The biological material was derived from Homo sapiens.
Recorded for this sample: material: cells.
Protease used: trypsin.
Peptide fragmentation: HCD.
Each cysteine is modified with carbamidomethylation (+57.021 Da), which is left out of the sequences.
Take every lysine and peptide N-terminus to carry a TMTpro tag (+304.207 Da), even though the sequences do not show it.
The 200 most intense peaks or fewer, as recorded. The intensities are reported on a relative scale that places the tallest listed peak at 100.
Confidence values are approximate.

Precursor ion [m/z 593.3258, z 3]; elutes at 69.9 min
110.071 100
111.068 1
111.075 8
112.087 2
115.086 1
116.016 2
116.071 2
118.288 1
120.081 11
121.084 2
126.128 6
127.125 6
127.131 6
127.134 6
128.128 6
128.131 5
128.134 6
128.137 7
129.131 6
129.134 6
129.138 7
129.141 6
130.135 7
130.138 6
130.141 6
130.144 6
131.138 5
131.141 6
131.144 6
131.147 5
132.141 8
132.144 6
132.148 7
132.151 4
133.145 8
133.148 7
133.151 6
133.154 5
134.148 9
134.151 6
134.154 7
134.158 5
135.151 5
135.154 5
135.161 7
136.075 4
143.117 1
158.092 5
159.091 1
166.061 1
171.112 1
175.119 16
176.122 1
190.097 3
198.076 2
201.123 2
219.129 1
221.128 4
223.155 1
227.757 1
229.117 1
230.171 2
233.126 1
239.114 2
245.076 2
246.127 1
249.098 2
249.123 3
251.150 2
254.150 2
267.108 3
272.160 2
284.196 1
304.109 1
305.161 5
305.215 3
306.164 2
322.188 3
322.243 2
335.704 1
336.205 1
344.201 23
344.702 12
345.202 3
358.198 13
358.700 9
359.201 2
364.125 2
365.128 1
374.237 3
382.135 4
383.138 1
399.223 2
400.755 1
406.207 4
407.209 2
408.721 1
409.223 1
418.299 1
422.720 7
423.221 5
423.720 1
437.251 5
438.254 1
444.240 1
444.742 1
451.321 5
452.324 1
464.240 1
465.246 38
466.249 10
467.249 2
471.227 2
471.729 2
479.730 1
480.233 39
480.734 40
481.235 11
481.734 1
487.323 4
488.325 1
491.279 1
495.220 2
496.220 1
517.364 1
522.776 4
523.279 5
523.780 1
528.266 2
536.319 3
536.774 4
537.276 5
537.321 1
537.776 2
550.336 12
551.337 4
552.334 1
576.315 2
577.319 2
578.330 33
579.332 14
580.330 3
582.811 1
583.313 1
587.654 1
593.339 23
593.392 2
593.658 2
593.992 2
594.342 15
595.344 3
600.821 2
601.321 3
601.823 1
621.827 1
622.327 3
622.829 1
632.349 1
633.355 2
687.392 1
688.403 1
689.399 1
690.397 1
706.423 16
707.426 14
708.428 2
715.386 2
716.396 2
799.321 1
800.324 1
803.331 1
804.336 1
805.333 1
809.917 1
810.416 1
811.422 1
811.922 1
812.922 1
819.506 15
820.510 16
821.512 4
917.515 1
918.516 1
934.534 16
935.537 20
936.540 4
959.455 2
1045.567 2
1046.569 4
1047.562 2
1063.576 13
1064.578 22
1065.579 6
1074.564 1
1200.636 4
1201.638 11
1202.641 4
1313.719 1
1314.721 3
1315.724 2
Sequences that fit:
1) CIHEDLLGLTFR: 0.99
Formula: C73[13C]7H129N19[15N]2O22S
Calculated mass: 1776.9517 Da
Mass error: +2.2 ppm
Cleavages seen: 9 of 11
Organism: Homo sapiens
Neutral mass: 1776.956 Da
Order not shown by the fragments: L7-G8, L9-T10
Labelled peaks: 110.071 is H immonium, 111.075 is H immonium iso1, 112.087 is R-NH3 immonium, 120.081 is F immonium, 121.084 is F immonium iso1, 126.128 is reporter, 127.125 is reporter, 127.131 is reporter, 127.134 is reporter, 128.128 is reporter, 128.131 is reporter, 128.134 is reporter, 128.137 is reporter, 129.131 is reporter, 129.134 is reporter, 129.138 is reporter, 129.141 is reporter, 130.135 is reporter, 130.138 is reporter, 130.141 is reporter, 130.144 is reporter, 131.138 is reporter, 131.141 is reporter, 131.144 is reporter, 131.147 is reporter, 132.141 is reporter, 132.144 is reporter, 132.148 is reporter, 132.151 is reporter, 133.145 is reporter, 133.148 is reporter, 133.151 is reporter, 133.154 is reporter, 134.148 is reporter, 134.151 is reporter, 134.154 is reporter, 134.158 is reporter, 135.151 is reporter, 135.154 is reporter, 135.161 is reporter, 143.117 is internal-LG-CO, 158.092 is y1-NH3, 171.112 is internal-LG, 175.119 is y1, 176.122 is y1 iso1, 201.123 is internal-DL-CO, 221.128 is internal-TF-CO, 223.155 is internal-IH-CO, 229.117 is internal-DL, 239.114 is internal-HE-CO, 245.076 is internal-ED, 249.098 is internal-HE-H2O, 249.123 is internal-TF, 251.150 is internal-IH, 254.150 is internal-GLT-H2O, 267.108 is internal-HE, 272.160 is internal-GLT, 284.196 is internal-LLG, 305.161 is y2-NH3, 305.215 is intact tag, 306.164 is y2-NH3 iso1, 322.188 is y2, 358.198 is b3++, 358.700 is b3++ iso1, 359.201 is b3++ iso2, 364.125 is internal-HED-H2O, 365.128 is internal-HED-H2O iso1, 382.135 is internal-HED, 383.138 is internal-HED iso1, 399.223 is internal-DLLG, 406.207 is y3-NH3, 407.209 is y3-NH3 iso1, 422.720 is b4++, 423.221 is b4++ iso1, 423.720 is b4++ iso2, 437.251 is a1, 438.254 is a1 iso1, 465.246 is b1, 466.249 is b1 iso1, 467.249 is b1 iso2, 471.227 is b5-H2O++, 471.729 is b5-H2O++ iso1, 480.233 is b5++, 480.734 is b5++ iso1, 481.235 is b5++ iso2, 481.734 is b5++ iso3, 495.220 is internal-IHED, 496.220 is internal-IHED iso1, 536.319 is y4, 536.774 is b6++, 537.276 is b6++ iso1, 537.321 is y4 iso1, 537.776 is b6++ iso2, 550.336 is a2, 551.337 is a2 iso1, 576.315 is y5-NH3, 578.330 is b2, 579.332 is b2 iso1, 580.330 is b2 iso2, 587.654 is precursor-NH3+++, 600.821 is y10++, 621.827 is b8++, 687.392 is a3, 689.399 is y6-NH3, 690.397 is y6-NH3 iso1, 706.423 is y6, 707.426 is y6 iso1, 708.428 is y6 iso2, 715.386 is b3, 716.396 is b3 iso1, 819.506 is y7, 820.510 is y7 iso1, 821.512 is y7 iso2, 917.515 is y8-NH3, 918.516 is y8-NH3 iso1, 934.534 is y8, 959.455 is b5, 1045.567 is y9-H2O, 1063.576 is y9, 1200.636 is y10, 1313.719 is y11